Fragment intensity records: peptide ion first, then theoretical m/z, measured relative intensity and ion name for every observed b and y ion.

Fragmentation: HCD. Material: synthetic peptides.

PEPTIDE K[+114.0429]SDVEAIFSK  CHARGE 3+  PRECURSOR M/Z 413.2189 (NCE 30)
#1 147.113 ... 280 y1
#2 234.145 ... 610 y2
#3 247.652 ... 30 y4++
#4 330.177 ... 110 b2
#5 381.213 ... 1000 y3
#6 445.204 ... 670 b3
#7 494.297 ... 360 y4
#8 544.273 ... 500 b4
#9 565.334 ... 670 y5
#10 673.315 ... 220 b5
#11 694.377 ... 390 y6
#12 744.352 ... 170 b6
#13 793.445 ... 30 y7

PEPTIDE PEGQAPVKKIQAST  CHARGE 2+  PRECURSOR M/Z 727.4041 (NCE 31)
#1 120.066 ... 70 y1
#2 207.098 ... 100 y2
#3 227.103 ... 750 b2
#4 284.124 ... 450 b3
#5 406.193 ... 160 y4
#6 412.183 ... 690 b4
#7 468.269 ... 60 b9++
#8 483.220 ... 840 b5
#9 486.298 ... 110 y9++
#10 519.277 ... 40 y5
#11 521.816 ... 70 y10++
#12 524.811 ... 80 b10++
#13 585.846 ... 40 y11++
#14 588.840 ... 450 b11++
#15 614.356 ... 530 y12++
#16 624.359 ... 740 b12++
#17 647.372 ... 250 y6
#18 667.875 ... 610 b13++
#19 678.878 ... 270 y13++
#20 775.467 ... 190 y7
#21 807.436 ... 120 b8
#22 874.536 ... 30 y8
#23 935.531 ... 210 b9
#24 971.588 ... 1000 y9
#25 1042.625 ... 310 y10
#26 1048.615 ... 200 b10
#27 1170.684 ... 20 y11
#28 1176.674 ... 80 b11
#29 1227.706 ... 220 y12
#30 1247.711 ... 30 b12
#31 1356.748 ... 40 y13

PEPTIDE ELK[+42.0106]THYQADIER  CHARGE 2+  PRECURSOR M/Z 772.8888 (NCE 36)
#1 175.119 ... 530 y1
#2 413.239 ... 280 b3
#3 417.246 ... 580 y3
#4 516.249 ... 440 y8++
#5 603.310 ... 180 y5
#6 651.826 ... 120 y10++
#7 731.368 ... 390 y6
#8 894.432 ... 1000 y7
#9 1031.490 ... 740 y8
#10 1132.538 ... 670 y9

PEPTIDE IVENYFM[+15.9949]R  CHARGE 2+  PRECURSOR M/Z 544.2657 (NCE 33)
#1 175.119 ... 226 y1
#2 213.160 ... 468 b2
#3 316.647 ... 16 y4++
#4 322.154 ... 97 y2
#5 342.202 ... 48 b3
#6 456.245 ... 16 b4
#7 469.223 ... 226 y3
#8 632.286 ... 177 y4
#9 746.329 ... 371 y5
#10 875.372 ... 1000 y6
#11 974.440 ... 258 y7

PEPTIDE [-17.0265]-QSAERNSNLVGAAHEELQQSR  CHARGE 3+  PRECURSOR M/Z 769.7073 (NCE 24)
#1 175.119 ... 150 y1
#2 390.210 ... 90 y3
#3 435.689 ... 70 b8++
#4 492.231 ... 340 b9++
#5 513.752 ... 780 y8++
#6 518.268 ... 150 y4
#7 541.765 ... 70 b10++
#8 549.270 ... 300 y9++
#9 570.276 ... 220 b11++
#10 584.789 ... 100 y10++
#11 605.794 ... 130 b12++
#12 613.300 ... 420 y11++
#13 631.352 ... 200 y5
#14 641.313 ... 80 b13++
#15 662.834 ... 140 y12++
#16 709.842 ... 480 b14++
#17 760.395 ... 1000 y6
#18 774.363 ... 560 b15++
#19 838.885 ... 250 b16++
#20 870.370 ... 250 b8
#21 889.437 ... 580 y7
#22 895.427 ... 230 b17++
#23 983.454 ... 210 b9
#24 1026.496 ... 400 y8
#25 1082.522 ... 150 b10
#26 1097.533 ... 110 y9
#27 1210.581 ... 150 b12
#28 1225.592 ... 250 y11
#29 1281.618 ... 400 b13

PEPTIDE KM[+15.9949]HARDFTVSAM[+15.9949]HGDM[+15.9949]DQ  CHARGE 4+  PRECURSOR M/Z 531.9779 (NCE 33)
#1 147.076 ... 580 y1
#2 262.103 ... 100 y2
#3 276.138 ... 70 b2
#4 320.671 ... 20 b5++
#5 335.164 ... 40 b8+++
#6 378.185 ... 90 b6++
#7 397.198 ... 30 b10+++
#8 451.719 ... 80 b7++
#9 502.243 ... 460 b8++
#10 515.575 ... 40 b13+++
#11 534.582 ... 70 b14+++
#12 551.777 ... 290 b9++
#13 572.924 ... 1000 b15+++
#14 595.293 ... 110 b10++
#15 621.936 ... 260 b16+++
#16 630.811 ... 100 b11++
#17 660.278 ... 440 b17+++
#18 704.329 ... 60 b12++
#19 772.858 ... 30 b13++
#20 858.883 ... 10 b15++

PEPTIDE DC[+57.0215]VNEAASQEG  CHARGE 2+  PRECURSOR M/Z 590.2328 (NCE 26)
#1 205.082 ... 539 y2
#2 276.065 ... 942 b2
#3 333.140 ... 308 y3
#4 375.133 ... 308 b3
#5 420.173 ... 692 y4
#6 489.176 ... 289 b4
#7 491.210 ... 385 y5
#8 562.247 ... 442 y6
#9 618.219 ... 808 b5
#10 689.256 ... 731 b6
#11 760.293 ... 1000 b7
#12 805.332 ... 135 y8
#13 847.325 ... 346 b8
#14 904.401 ... 96 y9
#15 975.384 ... 212 b9

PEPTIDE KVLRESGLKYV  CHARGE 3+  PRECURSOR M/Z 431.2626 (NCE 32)
#1 118.086 ... 455 y1
#2 281.150 ... 545 y2
#3 385.730 ... 30 b7++
#4 409.245 ... 91 y3
#5 442.272 ... 151 b8++
#6 506.319 ... 151 b9++
#7 532.809 ... 212 y9++
#8 579.350 ... 182 y5
#9 582.343 ... 212 y10++
#10 587.851 ... 182 b10++
#11 770.452 ... 212 b7
#12 883.536 ... 1000 b8
#13 1011.631 ... 61 b9

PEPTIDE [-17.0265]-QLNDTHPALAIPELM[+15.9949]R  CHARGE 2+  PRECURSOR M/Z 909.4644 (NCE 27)
#1 175.119 ... 50 y1
#2 322.154 ... 10 y2
#3 339.166 ... 20 b3
#4 435.238 ... 60 y3
#5 454.193 ... 30 b4
#6 555.241 ... 130 b5
#7 563.818 ... 40 y10++
#8 632.348 ... 170 y11++
#9 661.334 ... 480 y5
#10 682.871 ... 200 y12++
#11 692.300 ... 760 b6
#12 740.385 ... 10 y13++
#13 774.418 ... 140 y6
#14 789.353 ... 30 b7
#15 797.406 ... 20 y14++
#16 845.455 ... 190 y7
#17 860.390 ... 120 b8
#18 958.539 ... 90 y8
#19 973.474 ... 160 b9
#20 1029.576 ... 80 y9
#21 1044.511 ... 170 b10
#22 1126.629 ... 1000 y10
#23 1157.595 ... 360 b11
#24 1263.688 ... 40 y11
#25 1383.690 ... 20 b13